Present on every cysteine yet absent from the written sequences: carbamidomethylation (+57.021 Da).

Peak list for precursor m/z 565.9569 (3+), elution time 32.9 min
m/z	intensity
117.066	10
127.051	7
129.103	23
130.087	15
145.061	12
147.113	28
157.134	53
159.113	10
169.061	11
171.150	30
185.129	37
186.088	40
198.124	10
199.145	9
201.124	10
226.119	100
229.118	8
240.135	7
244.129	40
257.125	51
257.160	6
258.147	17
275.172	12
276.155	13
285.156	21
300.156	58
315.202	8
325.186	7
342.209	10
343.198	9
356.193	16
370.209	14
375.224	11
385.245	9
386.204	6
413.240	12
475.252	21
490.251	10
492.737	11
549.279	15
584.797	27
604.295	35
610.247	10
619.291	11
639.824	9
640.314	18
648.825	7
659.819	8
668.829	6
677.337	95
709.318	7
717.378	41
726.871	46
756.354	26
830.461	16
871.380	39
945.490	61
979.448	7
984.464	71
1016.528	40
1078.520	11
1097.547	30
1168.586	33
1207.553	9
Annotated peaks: 226.119: b3-H2O | 677.337: y12++ | 984.464: y8 | 257.125: internal GQA | 726.871: y13++ | 186.088: internal GQ | 244.129: b3 | 871.380: y7 | 1168.586: y10 | 1097.547: y9 | 171.150: internal VV-CO | 147.113: y1 | 584.797: y10++ | 756.354: y6 | 129.103: y1-H2O | 285.156: internal VGQ | 640.314: y11-NH3++ | 258.147: y2-H2O | 356.193: internal VGQA | 130.087: y1-NH3 | 549.279: y9++ | 370.209: internal GQAI | 276.155: y2 | 145.061: b2 | 375.224: y3 | 492.737: y8++ | 619.291: y5 | 490.251: y4 | 117.066: a2 | 201.124: internal LD-CO | 199.145: internal VV | 639.824: y11-H2O++ | 343.198: b4 | 229.118: internal LD | 315.202: a4 | 648.825: y11++ | 325.186: b4-H2O | 127.051: b2-H2O | 668.829: y12-NH3++
Peptide candidates:
#1 GSVVGQAILDHEDVEK (99%)
Chemical formula: C72H118N20O27
Cleavages seen: 14 of 15
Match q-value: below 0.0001
Protein match: Aldehyde dehydrogenase family protein (GPY51_05675, A0A6L9JKY3)
Precursor neutral mass: 1694.849 Da
Order not shown by the fragments: G1-S2
Likely interfering peptide: IADLLEAEQK/2 at m/z 565.31, with 185.129: b2 | 275.172: y2 | 300.156: b3 | 413.240: b4 | 475.252: y4 | 604.295: y5 | 717.378: y6 | 830.461: y7 | 945.490: y8 | 1016.528: y9

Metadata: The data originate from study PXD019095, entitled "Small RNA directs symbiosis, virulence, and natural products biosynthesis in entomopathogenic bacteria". Source species: Photorhabdus laumondii. Protein cleavage by trypsin. Instrument for these spectra: Q Exactive.